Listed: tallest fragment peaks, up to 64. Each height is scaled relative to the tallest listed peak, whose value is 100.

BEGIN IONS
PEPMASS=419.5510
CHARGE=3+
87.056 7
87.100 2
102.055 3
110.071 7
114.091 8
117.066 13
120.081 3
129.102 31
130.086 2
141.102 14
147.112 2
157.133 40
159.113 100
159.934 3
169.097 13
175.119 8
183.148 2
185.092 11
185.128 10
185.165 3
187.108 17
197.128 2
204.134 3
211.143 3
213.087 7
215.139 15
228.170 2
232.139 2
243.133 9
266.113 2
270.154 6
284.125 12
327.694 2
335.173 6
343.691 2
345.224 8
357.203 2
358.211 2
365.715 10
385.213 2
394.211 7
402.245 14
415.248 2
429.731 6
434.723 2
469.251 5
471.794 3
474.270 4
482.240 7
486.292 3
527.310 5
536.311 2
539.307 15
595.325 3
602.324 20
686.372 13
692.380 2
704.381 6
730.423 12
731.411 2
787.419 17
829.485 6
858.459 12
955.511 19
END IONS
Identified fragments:
175.12 → y1
232.14 → y2
345.22 → y3
402.25 → y4
539.31 → y5
270.15 → y5^2
686.37 → y6
343.69 → y6^2
787.42 → y7
394.21 → y7^2
858.46 → y8
429.73 → y8^2
955.51 → y9
187.11 → b2
385.21 → y4-NH3
335.17 → y6-NH3^2
469.25 → y9-H2O^2
169.10 → b2-H2O
284.13 → b3-H2O
159.11 → a2
185.09 → int(DP-CO)
213.09 → int(DP)
110.07 → immonium H
120.08 → immonium F
Sequences that fit: {"SVDPATFHGLGR": "99%"}
Modified residues: none; Elemental formula: C55H85N17O17; Monoisotopic mass: 1255.6309 Da; Backbone bonds with an ion: 10 of 11; Protein: Reticulon-4 receptor (RTN4R, Q9BZR6); Order not shown by the fragments: S1-V2

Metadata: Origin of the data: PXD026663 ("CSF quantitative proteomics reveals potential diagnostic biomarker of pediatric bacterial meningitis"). organism=Homo sapiens. Recorded for this sample: material: cerebrospinal fluid. Enzyme used for proteolysis: trypsin. Acquired on Q Exactive. Processing: isotope clusters collapsed and converted to charge 1; other peaks left as measured.